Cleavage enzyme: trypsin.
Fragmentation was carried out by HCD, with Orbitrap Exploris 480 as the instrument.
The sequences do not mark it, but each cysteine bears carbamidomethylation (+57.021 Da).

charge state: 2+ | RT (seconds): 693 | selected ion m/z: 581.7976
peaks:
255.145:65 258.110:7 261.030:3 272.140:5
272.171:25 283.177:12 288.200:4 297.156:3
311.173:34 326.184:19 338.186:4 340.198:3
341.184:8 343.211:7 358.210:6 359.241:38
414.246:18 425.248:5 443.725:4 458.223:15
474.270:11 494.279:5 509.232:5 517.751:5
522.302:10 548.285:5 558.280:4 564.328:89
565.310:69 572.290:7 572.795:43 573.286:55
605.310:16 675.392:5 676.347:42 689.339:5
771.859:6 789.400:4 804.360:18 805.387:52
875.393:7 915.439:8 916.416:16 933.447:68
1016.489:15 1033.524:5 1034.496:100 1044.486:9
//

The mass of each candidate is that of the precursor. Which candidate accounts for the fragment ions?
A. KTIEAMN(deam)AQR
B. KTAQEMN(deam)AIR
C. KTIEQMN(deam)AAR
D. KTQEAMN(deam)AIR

Chosen: D (KTQEAMN(deam)AIR). Matched b and y ions: 3 for A, 11 for B, 3 for C and 13 for D.

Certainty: confident, 99%
Identified fragments: 258.110 -> internal QE; 288.200 -> y(2); 340.198 -> b(3)-H2O; 341.184 -> b(3)-NH3; 358.210 -> b(3); 359.241 -> y(3); 458.223 -> y(8)-H2O++; 474.270 -> y(4); 509.232 -> y(9)-NH3++; 517.751 -> y(9)++; 572.795 -> parent-H2O++; 573.286 -> parent-NH3++; 605.310 -> y(5); 676.347 -> y(6); 689.339 -> b(6); 804.360 -> b(7); 805.387 -> y(7); 875.393 -> b(8); 915.439 -> y(8)-H2O; 916.416 -> y(8)-NH3; 933.447 -> y(8); 1016.489 -> y(9)-H2O; 1034.496 -> y(9)